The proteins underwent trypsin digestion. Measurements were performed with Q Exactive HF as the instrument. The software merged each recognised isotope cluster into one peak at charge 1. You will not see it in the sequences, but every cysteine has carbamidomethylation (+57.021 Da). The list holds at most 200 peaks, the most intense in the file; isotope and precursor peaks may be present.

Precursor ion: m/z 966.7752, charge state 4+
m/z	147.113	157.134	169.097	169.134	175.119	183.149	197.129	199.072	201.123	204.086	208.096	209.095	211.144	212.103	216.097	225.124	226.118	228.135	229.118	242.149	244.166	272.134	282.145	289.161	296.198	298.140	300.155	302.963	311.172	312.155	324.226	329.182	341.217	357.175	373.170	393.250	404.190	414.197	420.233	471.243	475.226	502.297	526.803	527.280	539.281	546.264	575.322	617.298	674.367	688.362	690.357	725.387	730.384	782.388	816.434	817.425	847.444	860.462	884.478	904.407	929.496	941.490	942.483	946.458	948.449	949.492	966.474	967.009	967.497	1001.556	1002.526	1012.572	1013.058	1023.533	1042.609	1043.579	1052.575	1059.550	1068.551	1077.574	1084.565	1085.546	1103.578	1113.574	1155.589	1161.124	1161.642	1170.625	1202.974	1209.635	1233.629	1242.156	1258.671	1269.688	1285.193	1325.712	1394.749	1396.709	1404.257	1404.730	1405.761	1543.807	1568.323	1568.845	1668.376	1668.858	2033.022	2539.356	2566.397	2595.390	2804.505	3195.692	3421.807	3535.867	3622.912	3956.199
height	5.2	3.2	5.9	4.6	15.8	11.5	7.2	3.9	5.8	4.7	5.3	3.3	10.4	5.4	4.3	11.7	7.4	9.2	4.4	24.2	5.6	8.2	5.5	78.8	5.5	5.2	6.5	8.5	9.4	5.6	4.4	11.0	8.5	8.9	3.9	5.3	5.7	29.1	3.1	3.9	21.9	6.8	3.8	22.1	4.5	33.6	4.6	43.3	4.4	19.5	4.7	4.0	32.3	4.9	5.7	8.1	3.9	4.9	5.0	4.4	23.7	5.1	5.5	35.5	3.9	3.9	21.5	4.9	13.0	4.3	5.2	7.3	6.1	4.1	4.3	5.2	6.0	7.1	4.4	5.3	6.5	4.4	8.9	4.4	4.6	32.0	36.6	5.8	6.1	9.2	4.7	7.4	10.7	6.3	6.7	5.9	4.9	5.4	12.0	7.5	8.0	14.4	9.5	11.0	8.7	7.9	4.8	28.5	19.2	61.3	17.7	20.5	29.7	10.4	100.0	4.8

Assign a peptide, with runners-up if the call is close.
LQSLNLTGNRLDAFPAELFRPGALPLLSELAAADNR
ID confidence: 99%
Other possibilities: none

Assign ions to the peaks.
m/z 175.119: y1
m/z 289.161: y2
m/z 404.190: y3
m/z 475.226: y4
m/z 546.264: y5
m/z 617.298: y6
m/z 730.384: y7
m/z 946.458: y9
m/z 1059.550: y10
m/z 1269.688: y12
m/z 1012.572: y19 2+
m/z 1161.124: y22 2+
m/z 2539.356: y24
m/z 3195.692: y30
m/z 1103.578: y31 3+
m/z 3535.867: y33
m/z 3622.912: y34
m/z 242.149: b2
m/z 329.182: b3
m/z 941.490: b9
m/z 1325.712: b12
m/z 1543.807: b14
m/z 2595.390: b24
m/z 272.134: y2-NH3
m/z 357.175: y7-NH3 2+
m/z 1155.589: y11-NH3
m/z 1068.551: y20-NH3 2+
m/z 225.124: b2-NH3
m/z 311.172: b3-H2O
m/z 312.155: b3-NH3
m/z 539.281: b5-NH3
m/z 690.357: b13-NH3 2+
m/z 847.444: b16-H2O 2+
m/z 1394.749: b26-NH3 2+
m/z 169.097: internal PA
m/z 183.149: internal LP-CO
m/z 201.123: internal SL
m/z 211.144: internal LP
m/z 216.097: internal QS
m/z 226.118: internal PGA
m/z 228.135: internal LN
m/z 229.118: internal LD
m/z 298.140: internal PAE
m/z 300.155: internal LDA
m/z 324.226: internal LPL
m/z 341.217: internal LNL

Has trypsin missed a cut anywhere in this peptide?
1 (after R10).